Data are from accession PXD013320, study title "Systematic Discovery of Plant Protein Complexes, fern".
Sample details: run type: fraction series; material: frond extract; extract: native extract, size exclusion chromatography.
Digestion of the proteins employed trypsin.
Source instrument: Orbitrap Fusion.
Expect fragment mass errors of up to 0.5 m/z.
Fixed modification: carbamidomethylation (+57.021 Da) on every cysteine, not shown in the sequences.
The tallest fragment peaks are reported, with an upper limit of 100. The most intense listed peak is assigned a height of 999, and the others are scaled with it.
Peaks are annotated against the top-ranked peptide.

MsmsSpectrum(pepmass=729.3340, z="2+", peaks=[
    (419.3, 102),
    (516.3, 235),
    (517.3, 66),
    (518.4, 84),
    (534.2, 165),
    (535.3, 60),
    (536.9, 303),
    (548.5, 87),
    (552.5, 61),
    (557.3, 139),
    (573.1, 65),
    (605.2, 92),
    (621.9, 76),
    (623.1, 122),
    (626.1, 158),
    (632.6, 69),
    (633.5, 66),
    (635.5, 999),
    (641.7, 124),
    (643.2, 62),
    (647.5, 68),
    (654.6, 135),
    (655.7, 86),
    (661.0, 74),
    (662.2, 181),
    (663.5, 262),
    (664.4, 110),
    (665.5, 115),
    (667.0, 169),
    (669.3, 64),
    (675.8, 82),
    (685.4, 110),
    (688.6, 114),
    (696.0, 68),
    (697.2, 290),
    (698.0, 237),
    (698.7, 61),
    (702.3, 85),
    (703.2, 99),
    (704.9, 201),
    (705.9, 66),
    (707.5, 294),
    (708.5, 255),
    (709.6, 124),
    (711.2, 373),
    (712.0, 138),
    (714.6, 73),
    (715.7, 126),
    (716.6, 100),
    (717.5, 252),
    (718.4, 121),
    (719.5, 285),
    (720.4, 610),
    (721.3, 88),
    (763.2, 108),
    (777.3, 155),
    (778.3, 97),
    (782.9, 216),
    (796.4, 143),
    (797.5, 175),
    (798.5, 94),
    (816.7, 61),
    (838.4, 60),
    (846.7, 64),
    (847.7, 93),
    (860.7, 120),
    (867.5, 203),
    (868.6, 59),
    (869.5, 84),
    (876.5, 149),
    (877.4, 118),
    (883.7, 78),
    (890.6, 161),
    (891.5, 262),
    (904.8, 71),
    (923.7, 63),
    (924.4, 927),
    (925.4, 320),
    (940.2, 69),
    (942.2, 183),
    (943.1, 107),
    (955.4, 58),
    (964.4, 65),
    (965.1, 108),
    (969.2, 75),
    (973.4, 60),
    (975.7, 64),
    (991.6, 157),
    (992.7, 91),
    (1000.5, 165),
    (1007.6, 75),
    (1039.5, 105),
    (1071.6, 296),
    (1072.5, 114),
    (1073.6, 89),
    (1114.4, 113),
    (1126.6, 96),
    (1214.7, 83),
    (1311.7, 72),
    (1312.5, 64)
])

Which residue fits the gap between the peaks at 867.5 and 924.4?
Spacing 56.9 -> glycine (G), residue mass 57.0.

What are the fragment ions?
  419.3 y4
  518.4 y5
  665.5 y6
  796.4 y7
  867.5 y8
  924.4 y9
  1071.6 y10
  635.5 y12++
  534.2 b5
  940.2 b9
  1039.5 b10
  1311.7 b13
  516.3 b5-H2O
  720.4 prec-H2O++
  517.3 b5-H2O 13C
  535.3 b5 13C
  868.6 y8 13C
  925.4 y9 13C
  1072.5 y10 13C
  1312.5 b13 13C

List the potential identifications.
  MGPTFGAMM[+15.9949]VSGQK (highly likely)
  MGPTFGAM[+15.9949]MVSGQK (less likely)